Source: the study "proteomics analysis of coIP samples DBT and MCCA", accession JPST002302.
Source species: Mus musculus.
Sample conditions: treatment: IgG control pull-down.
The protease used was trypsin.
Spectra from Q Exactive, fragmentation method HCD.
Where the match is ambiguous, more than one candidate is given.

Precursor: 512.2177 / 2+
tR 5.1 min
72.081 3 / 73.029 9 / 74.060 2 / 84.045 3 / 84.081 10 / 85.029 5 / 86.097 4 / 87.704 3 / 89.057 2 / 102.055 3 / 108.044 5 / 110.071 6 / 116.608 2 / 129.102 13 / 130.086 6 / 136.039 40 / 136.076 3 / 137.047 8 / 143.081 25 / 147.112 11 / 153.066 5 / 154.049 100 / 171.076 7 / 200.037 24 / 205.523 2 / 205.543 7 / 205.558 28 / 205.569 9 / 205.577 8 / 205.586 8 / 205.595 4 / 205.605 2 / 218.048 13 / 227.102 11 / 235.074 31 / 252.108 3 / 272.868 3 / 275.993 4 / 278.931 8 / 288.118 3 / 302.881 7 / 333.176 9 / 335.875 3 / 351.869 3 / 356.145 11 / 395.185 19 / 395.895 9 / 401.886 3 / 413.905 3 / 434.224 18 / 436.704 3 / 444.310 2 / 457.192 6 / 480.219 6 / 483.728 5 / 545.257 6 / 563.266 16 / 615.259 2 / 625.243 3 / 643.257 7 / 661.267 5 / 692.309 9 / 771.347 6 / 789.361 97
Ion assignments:
- y1 +K, 147.112
- y3 +GE, 333.176
- y4 +T, 434.224
- y5 +Q[Deamidated], 563.266
- y6 +E, 692.309
- y7 +P, 789.361
- y7^2, 395.185
- b2 +SM[Oxidation], 235.074
- y1-H2O, 129.102
- y1-NH3, 130.086
- y5-H2O, 545.257
- y7-H2O, 771.347
- b2-CH4SO, 171.076
- p-CH4SO^2, 480.219
- int Q[Deamidated]TG, 288.118
- int PEQ[Deamidated], 356.145
- int PEQ[Deamidated]T, 457.192
- int PEQ[Deamidated]TGE, 643.257
- T immonium, 74.060
- E-H2O immonium, 84.045
- K-NH3 immonium, 84.081
- E immonium, 102.055
Proposed sequence: SM[Oxidation]PEQ[Deamidated]TGEK
Probability correct: 99%
Other possibilities: none
Chemical formula: C40H66N10O19S
Monoisotopic mass: 1022.4226 Da
Matched intensity: 42%
Protein: Large ribosomal subunit protein eL30 (Rpl30, P62889)
Position in protein: 107-115
Precursor neutral mass: 1022.421 Da
Order not shown by the fragments: S1-M2, G7-E8